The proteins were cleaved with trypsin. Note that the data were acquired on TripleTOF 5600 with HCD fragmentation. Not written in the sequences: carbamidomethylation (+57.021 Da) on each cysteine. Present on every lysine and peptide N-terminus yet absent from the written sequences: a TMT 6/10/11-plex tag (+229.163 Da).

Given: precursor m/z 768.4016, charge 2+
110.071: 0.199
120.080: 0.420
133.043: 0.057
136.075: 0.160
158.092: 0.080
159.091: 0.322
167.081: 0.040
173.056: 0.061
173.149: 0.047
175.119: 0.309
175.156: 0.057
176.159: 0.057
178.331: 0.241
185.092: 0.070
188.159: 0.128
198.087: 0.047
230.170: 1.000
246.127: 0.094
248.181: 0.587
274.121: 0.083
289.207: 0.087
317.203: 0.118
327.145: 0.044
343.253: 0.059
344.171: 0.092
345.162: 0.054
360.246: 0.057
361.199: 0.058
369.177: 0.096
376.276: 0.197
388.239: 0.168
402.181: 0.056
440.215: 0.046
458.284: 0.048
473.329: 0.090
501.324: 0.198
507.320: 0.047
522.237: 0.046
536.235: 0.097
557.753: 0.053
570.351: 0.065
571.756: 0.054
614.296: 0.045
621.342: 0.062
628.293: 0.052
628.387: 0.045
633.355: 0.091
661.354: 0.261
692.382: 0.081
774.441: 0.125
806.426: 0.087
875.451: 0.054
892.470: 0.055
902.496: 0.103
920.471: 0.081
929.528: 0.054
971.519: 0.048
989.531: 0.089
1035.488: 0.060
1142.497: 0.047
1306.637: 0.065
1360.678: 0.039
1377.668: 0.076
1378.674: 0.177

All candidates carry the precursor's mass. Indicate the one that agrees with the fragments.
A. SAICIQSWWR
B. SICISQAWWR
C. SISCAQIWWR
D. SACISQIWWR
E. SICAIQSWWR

Best fit: A

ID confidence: 0.99
Peak identities: 133.043 (immonium C(cam)), 158.092 (y1-NH3), 159.091 (immonium W), 175.119 (y1), 230.170 (intact tag), 289.207 (a1), 317.203 (b1), 344.171 (y2-NH3), 345.162 (internal AIC), 360.246 (a2), 361.199 (y2), 388.239 (b2), 402.181 (internal CIQ), 473.329 (a3), 501.324 (b3), 633.355 (a4), 661.354 (b4), 774.441 (b5), 875.451 (y6), 902.496 (b6), 971.519 (b7-H2O), 989.531 (b7), 1035.488 (y7)